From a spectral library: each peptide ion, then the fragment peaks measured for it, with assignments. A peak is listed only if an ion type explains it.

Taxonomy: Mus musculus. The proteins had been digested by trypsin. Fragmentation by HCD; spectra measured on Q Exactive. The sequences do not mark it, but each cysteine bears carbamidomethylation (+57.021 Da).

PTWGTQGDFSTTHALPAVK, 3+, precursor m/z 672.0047
414.270[1000] "y4"
171.113[716] "a2"
159.091[640] "immonium W"
199.108[501] "b2"
147.113[460] "y1"
778.397[384] "y15-NH3²⁺"
908.469[345] "y17²⁺"
777.898[316] "y15-H2O²⁺"
815.409[315] "y16²⁺"
246.180[255] "y2"
735.452[245] "y7"
1343.695[222] "y13"
367.177[213] "b3-H2O"
1024.572[209] "y10"
836.499[204] "y8"
937.545[195] "y9"
268.165[172] "internal PAV"
663.839[170] "y13-NH3²⁺"
899.951[166] "y17-NH3²⁺"
345.155[163] "internal TWG"
744.325[163] "b14²⁺"
598.386[155] "y6"
527.360[154] "y5"
181.097[153] "b2-H2O"
727.869[138] "y14-NH3²⁺"
666.331[124] "p-NH3³⁺"
1554.803[120] "y15-H2O"
806.403[116] "y16-H2O²⁺"
843.367[105] "b8"
586.326[93] "y11²⁺"
Confidence: secure